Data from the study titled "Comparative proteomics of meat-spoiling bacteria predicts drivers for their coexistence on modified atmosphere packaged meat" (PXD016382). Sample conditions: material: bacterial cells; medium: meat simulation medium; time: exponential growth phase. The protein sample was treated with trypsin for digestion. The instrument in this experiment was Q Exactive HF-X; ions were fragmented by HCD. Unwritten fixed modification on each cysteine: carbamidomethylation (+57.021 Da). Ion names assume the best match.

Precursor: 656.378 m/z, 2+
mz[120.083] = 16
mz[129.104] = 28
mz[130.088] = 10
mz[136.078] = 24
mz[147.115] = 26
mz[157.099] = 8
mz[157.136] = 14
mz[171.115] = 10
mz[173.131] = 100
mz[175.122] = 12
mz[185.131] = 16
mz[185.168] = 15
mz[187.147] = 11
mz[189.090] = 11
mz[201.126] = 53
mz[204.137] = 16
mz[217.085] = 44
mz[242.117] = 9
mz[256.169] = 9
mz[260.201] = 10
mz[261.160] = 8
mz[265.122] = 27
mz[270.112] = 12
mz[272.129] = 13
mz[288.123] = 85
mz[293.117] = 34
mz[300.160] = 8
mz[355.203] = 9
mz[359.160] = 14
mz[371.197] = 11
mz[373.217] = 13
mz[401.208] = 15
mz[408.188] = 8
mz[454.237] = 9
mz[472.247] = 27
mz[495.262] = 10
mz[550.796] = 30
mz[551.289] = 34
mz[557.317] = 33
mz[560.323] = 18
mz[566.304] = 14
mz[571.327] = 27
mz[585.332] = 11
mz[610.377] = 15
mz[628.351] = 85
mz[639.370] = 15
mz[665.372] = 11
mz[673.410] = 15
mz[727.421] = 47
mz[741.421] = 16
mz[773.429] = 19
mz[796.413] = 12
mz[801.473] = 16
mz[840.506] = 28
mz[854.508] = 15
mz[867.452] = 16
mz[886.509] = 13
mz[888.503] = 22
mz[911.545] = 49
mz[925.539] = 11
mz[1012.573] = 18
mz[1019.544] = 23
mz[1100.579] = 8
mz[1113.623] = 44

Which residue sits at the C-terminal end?
It is lysine (K).

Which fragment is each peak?
y1 +K = 147.115, y2 +G = 204.137, y6 = 571.327, y7 +G = 628.351, y8 +V = 727.421, y9 +L = 840.506, y10 +A = 911.545, b2 +TD = 217.085, b3 +A = 288.123, b4 +I = 401.208, b5 +A = 472.247, b6 +L = 585.332, b8 +VG = 741.421, y1-H2O = 129.104, y1-NH3 = 130.088, b3-H2O = 270.112, b5-H2O = 454.237, a2 = 189.090, int(AIA) = 256.169, int(DAI) = 300.160, int(DAIA) = 371.197

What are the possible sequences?
1) TDAIALVGPNGVGK [99%]
Further peaks fit a co-eluting peptide: TVTSALMHNVLK, 2+, precursor 657.37. Ions: b2 = 201.126, y2 = 260.201, y5 = 610.377, y7 = 854.508, y8 = 925.539, y9 = 1012.573, y10 = 1113.623